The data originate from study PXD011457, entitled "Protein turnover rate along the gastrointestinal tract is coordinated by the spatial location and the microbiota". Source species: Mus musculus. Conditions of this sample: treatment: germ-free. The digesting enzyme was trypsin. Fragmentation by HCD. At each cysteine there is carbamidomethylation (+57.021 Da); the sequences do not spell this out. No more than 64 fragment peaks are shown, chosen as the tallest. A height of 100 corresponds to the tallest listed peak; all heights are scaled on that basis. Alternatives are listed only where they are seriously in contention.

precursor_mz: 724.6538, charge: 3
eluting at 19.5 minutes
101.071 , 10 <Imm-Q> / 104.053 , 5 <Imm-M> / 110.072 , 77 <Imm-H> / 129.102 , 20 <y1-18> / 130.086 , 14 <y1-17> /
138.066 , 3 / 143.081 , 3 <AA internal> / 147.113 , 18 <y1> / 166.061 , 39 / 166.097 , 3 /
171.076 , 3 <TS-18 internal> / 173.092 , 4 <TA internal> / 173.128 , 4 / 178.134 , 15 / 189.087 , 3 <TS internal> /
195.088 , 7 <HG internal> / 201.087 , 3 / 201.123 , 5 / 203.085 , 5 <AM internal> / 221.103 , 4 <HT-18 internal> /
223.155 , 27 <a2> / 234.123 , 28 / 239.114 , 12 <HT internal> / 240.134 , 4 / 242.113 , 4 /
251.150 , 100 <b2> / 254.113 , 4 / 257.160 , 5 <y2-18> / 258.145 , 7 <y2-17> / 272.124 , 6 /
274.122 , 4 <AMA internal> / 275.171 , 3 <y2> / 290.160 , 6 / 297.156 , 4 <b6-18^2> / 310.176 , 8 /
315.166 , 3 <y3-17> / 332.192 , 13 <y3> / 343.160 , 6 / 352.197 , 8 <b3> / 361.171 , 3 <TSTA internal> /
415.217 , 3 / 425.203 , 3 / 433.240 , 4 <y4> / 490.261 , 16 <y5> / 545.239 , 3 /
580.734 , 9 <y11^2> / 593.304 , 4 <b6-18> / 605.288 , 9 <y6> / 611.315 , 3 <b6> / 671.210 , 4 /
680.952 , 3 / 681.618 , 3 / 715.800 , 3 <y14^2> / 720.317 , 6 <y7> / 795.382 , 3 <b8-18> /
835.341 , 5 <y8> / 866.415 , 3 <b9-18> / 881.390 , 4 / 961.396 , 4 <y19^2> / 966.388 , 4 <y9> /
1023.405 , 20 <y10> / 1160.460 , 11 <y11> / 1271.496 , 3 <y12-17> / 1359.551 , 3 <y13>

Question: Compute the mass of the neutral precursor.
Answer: (m/z − 1.00728) × 3 = 2170.940 Da.

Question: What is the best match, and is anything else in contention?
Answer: LHTSTAMAAQHGMDDDGTGQK, probability 0.99

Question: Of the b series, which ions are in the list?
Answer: b2, b3 and b6.

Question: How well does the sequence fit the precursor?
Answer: The calculated m/z equals 724.6530; accordingly, the error equals +1.1 ppm.